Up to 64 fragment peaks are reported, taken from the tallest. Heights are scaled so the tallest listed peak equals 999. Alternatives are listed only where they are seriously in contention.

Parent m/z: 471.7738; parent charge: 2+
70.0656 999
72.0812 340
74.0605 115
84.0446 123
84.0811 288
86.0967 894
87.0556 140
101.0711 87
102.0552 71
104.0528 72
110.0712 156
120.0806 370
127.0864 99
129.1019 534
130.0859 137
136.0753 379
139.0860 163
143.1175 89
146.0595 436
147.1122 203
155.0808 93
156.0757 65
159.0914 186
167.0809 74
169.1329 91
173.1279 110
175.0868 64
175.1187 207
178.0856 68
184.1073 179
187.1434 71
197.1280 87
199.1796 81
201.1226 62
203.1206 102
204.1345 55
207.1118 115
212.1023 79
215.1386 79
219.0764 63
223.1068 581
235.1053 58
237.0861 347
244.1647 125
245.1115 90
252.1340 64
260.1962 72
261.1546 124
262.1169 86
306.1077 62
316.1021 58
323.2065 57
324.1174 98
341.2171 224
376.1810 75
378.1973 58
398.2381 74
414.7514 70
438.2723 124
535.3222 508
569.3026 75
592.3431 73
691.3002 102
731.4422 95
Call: [Carbamidomethyl]-GPPVPPPPK
ID confidence: 90%
Mods: carbamidomethylation on the N-terminus | Precursor error: -0.4 ppm | Explained intensity: 38% | Bond coverage: 7 of 8 | Protein's organism: Mus musculus | Measured neutral mass: 941.533 Da
Assigned peaks:
Imm-P 70.0656
Imm-V 72.0812
Imm-K-NH3 84.0811
a1 87.0556
y1-H2O 129.1019
y1-NH3 130.0859
y1 147.1122
a2 184.1073
b2 212.1023
y2 244.1647
y3-H2O 323.2065
y3 341.2171
y8²⁺ 414.7514
y4 438.2723
y5 535.3222
y7 731.4422

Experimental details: Sample from Mus musculus. The sample: genotype: wild type. Protein cleavage by trypsin. Spectra from Q Exactive Plus, fragmentation method HCD.